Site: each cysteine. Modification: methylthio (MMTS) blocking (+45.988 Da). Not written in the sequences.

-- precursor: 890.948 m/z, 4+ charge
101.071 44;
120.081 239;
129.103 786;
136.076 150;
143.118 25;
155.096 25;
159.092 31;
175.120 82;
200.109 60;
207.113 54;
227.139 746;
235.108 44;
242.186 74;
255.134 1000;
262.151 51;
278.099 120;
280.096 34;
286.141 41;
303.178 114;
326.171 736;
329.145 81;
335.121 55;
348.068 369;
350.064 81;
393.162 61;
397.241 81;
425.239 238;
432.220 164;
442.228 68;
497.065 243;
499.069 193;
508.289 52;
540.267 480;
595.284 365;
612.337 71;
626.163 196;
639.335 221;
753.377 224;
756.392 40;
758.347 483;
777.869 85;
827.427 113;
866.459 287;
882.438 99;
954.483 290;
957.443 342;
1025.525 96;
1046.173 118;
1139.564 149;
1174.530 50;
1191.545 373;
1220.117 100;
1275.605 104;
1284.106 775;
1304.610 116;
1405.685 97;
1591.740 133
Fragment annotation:
175.12: y1 +R
303.18: y2 +Q
432.22: y3 +E
595.28: y4 +Y
758.35: y5 +Y
957.44: y7 +AQ
1191.55: y9 +SF
1405.69: y11 +TI
1591.74: y13 +GE
1284.11: y22^2
1046.17: y27^3
255.13: b2 +(+26.02)-VE
326.17: b3 +A
425.24: b4 +V
540.27: b5 +D
639.34: b6 +V
753.38: b7 +N
866.46: b8 +L
1275.61: y22-17^2
1220.12: b23-18^2
227.14: a2
207.11: int SF-28
235.11: int SF
242.19: int LK
286.14: int AVD
329.15: int DVN
442.23: int DVNL
101.07: Imm-Q
120.08: Imm-F
136.08: Imm-Y
Potential peptides: {"(+26.02)-VEAVDVNLKPASTFTNEKGETISFAQYYEQR": 0.90}
Modifications: an acetaldehyde adduct on the N-terminus
Cleavages seen: 17 of 30
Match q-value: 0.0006
Order not shown by the fragments: V1-E2, P10-K18, G19-E20, T21-I22, S23-F24, A25-Q26

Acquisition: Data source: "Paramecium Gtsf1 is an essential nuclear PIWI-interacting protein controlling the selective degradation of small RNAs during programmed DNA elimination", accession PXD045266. Organism: Paramecium triaurelia. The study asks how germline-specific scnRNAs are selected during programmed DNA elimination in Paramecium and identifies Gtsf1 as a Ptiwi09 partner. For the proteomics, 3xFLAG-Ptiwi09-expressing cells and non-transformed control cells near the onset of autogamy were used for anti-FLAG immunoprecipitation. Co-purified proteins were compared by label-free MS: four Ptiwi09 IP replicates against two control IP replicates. Recorded for this sample: strain: 51; material: whole cells; time: about 1.5 h before onset of autogamy; extract: anti-FLAG immunoprecipitation. Enzymatic digestion was performed using trypsin. MS/MS acquired on LTQ Orbitrap Elite.